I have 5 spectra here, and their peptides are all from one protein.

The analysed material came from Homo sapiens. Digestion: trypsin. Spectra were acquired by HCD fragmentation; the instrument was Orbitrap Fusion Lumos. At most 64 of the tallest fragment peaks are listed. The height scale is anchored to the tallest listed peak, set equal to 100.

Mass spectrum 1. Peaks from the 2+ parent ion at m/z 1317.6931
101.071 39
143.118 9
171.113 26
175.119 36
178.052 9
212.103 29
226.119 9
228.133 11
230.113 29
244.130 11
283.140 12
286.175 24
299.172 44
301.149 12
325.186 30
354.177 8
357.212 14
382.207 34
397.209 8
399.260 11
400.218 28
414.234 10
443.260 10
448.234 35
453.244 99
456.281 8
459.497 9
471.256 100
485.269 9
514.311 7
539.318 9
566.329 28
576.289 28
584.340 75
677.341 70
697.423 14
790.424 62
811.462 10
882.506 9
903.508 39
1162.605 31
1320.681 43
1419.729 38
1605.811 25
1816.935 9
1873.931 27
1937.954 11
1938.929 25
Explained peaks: 101.07 -> imm Q | 143.12 -> a(2) | 171.11 -> b(2) | 175.12 -> y(1) | 212.10 -> int QT-H2O | 228.13 -> int VQ | 230.11 -> int QT | 283.14 -> int QTA-H2O | 286.18 -> int TAI | 299.17 -> b(3) | 301.15 -> int QTA | 357.21 -> int VVSA | 382.21 -> b(4)-H2O | 399.26 -> int TAIL | 400.22 -> b(4) | 414.23 -> int QTAI | 443.26 -> a(5) | 448.23 -> y(3) | 453.24 -> b(5)-H2O | 456.28 -> int LLTQ | 471.26 -> b(5) | 566.33 -> b(6)-H2O | 576.29 -> y(4) | 584.34 -> b(6) | 677.34 -> y(5) | 697.42 -> b(7) | 790.42 -> y(6) | 811.46 -> b(9) | 882.51 -> b(10) | 903.51 -> y(7) | 1162.61 -> y(9) | 1320.68 -> y(11) | 1816.94 -> y(17)-CH4SO | 1937.95 -> y(18)
Hits:
- AVQTAILGGAM[Oxidation]SVVSAC[Carbamidomethyl]VLLTQC[Carbamidomethyl]LR (confidence 99%)

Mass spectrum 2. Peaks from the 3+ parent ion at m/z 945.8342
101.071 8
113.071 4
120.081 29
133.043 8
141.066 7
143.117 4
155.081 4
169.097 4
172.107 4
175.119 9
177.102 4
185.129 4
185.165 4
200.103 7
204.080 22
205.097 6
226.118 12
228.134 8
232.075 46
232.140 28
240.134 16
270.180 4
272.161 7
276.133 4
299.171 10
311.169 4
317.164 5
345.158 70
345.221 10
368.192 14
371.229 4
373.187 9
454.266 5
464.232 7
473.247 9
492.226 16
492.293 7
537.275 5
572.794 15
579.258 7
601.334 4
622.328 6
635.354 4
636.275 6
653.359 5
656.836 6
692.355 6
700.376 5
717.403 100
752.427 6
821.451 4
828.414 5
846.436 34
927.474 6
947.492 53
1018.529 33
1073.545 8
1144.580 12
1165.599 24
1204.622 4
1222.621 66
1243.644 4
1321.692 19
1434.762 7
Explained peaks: 101.07 -> imm Q | 120.08 -> imm F | 133.04 -> a(1) | 155.08 -> int GP | 172.11 -> int QA-CO | 175.12 -> y(1) | 177.10 -> int GF-CO | 185.13 -> int AL | 200.10 -> int QA | 204.08 -> a(2) | 205.10 -> int GF | 226.12 -> int PQ | 228.13 -> int VQ | 232.08 -> b(2) | 232.14 -> y(2) | 270.18 -> int LVG | 272.16 -> int SAL | 276.13 -> int QF | 299.17 -> int VQA | 317.16 -> a(3) | 345.16 -> b(3) | 345.22 -> y(3) | 371.23 -> int VSAL | 373.19 -> int PQF | 464.23 -> a(4) | 492.23 -> b(4) | 492.29 -> y(4) | 579.26 -> b(5) | 636.28 -> b(6) | 700.38 -> y(6)-NH3 | 717.40 -> y(6) | 927.47 -> b(9)-H2O | 947.49 -> y(8) | 1018.53 -> y(9) | 1073.55 -> b(10) | 1144.58 -> b(11) | 1165.60 -> y(10) | 1222.62 -> y(11) | 1243.64 -> b(12) | 1321.69 -> y(12) | 1434.76 -> y(13)
Hits:
- C[Carbamidomethyl]ALFSGPLVQAVSALVGFATEPQFLGR (confidence 99%)

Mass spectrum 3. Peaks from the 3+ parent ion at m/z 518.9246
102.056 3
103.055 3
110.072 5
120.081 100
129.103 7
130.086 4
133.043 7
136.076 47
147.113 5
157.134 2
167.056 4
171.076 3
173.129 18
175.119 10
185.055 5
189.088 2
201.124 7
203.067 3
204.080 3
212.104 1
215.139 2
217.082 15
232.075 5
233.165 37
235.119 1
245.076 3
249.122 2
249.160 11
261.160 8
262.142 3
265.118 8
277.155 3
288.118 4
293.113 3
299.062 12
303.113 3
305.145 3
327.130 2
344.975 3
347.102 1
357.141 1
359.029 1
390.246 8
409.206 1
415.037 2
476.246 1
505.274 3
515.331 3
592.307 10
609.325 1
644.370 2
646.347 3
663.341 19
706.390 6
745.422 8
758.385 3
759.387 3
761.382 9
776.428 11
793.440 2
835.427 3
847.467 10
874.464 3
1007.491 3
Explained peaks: 120.08 -> imm F | 133.04 -> imm C(cam) | 175.12 -> y(1) | 185.06 -> int SD-H2O | 189.09 -> int TD-CO | 203.07 -> int SD | 204.08 -> int AC[Carbamidomethyl]-CO | 215.14 -> int LT | 217.08 -> int TD | 232.08 -> int AC[Carbamidomethyl] | 233.17 -> a(2) | 261.16 -> b(2) | 288.12 -> int TDA | 303.11 -> int AC[Carbamidomethyl]A | 347.10 -> int DAC[Carbamidomethyl] | 390.25 -> y(3) | 505.27 -> y(4) | 592.31 -> y(5) | 663.34 -> y(6) | 776.43 -> y(7) | 847.47 -> y(8) | 1007.49 -> y(9)
Hits:
- FLTDAC[Carbamidomethyl]ALASDKSR (confidence 99%)

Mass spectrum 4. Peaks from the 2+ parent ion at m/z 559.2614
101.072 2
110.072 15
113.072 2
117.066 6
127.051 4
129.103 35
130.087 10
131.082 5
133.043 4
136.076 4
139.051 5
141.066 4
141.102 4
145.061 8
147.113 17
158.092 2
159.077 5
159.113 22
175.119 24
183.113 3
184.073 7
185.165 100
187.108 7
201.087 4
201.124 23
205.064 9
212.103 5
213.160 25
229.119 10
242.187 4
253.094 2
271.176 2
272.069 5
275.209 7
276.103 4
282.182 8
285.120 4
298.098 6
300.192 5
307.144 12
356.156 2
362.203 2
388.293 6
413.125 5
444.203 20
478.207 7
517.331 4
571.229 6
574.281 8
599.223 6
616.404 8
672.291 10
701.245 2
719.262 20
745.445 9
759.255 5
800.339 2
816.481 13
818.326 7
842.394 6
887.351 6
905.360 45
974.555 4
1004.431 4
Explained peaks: 110.07 -> imm H | 129.10 -> y(1)-H2O | 130.09 -> y(1)-NH3 | 133.04 -> imm C(cam) | 147.11 -> y(1) | 159.11 -> int VS-CO | 185.17 -> a(2) | 187.11 -> int VS | 213.16 -> b(2) | 253.09 -> int DH | 282.18 -> b(3)-H2O | 298.10 -> int HC[Carbamidomethyl] | 300.19 -> b(3) | 307.14 -> y(2) | 413.13 -> int C[Carbamidomethyl]DH | 444.20 -> y(3) | 701.25 -> y(5)-H2O | 719.26 -> y(5) | 818.33 -> y(6) | 887.35 -> y(7)-H2O | 905.36 -> y(7) | 1004.43 -> y(8)
Hits:
- LVSVC[Carbamidomethyl]DHC[Carbamidomethyl]K (confidence 99%)

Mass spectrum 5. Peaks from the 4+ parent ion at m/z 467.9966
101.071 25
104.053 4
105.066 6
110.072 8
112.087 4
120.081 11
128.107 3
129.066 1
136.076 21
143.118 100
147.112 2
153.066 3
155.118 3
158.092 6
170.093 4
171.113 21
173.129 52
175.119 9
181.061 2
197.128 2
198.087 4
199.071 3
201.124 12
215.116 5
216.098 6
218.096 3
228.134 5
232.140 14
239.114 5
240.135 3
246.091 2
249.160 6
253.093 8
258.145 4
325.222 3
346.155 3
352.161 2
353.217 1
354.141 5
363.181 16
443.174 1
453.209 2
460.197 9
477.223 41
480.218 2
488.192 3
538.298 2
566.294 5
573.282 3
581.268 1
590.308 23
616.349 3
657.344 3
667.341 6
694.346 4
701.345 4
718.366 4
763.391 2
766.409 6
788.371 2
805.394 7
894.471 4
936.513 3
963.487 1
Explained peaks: 101.07 -> imm Q | 104.05 -> imm M | 110.07 -> imm H | 112.09 -> imm R-NH3 | 143.12 -> a(2) | 158.09 -> y(1)-NH3 | 171.11 -> b(2) | 173.13 -> int LS-CO | 175.12 -> y(1) | 198.09 -> int QS-H2O | 201.12 -> int LS | 215.12 -> y(2)-NH3 | 216.10 -> int QS | 218.10 -> int NM-CO | 228.13 -> int VQ | 232.14 -> y(2) | 239.11 -> y(4) 2+ | 240.14 -> b(3)-H2O | 246.09 -> int NM | 253.09 -> int HD | 258.15 -> b(3) | 346.16 -> y(3)-NH3 | 352.16 -> int HDV | 353.22 -> b(4)-H2O | 354.14 -> int THD | 363.18 -> y(3) | 453.21 -> int THDV | 460.20 -> y(4)-NH3 | 477.22 -> y(4) | 480.22 -> int HDVQ | 573.28 -> y(5)-NH3 | 590.31 -> y(5) | 701.35 -> y(6)-NH3 | 718.37 -> y(6) | 788.37 -> y(7)-NH3 | 805.39 -> y(7) | 936.51 -> b(9)
Hits:
- GLSILTHDVQSQLNMGR (confidence 99%)

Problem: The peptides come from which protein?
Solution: Talin rod domain-containing protein 1 (TLNRD1, Q9H1K6).

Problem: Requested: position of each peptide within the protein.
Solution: LVSVCDHCK (33-41), GLSILTHDVQSQLNMGR (88-104), FLTDACALASDKSR (193-206), CALFSGPLVQAVSALVGFATEPQFLGR (247-273), AVQTAILGGAMSVVSACVLLTQCLR (283-307).

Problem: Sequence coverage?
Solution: 92 of 362 residues covered (25%).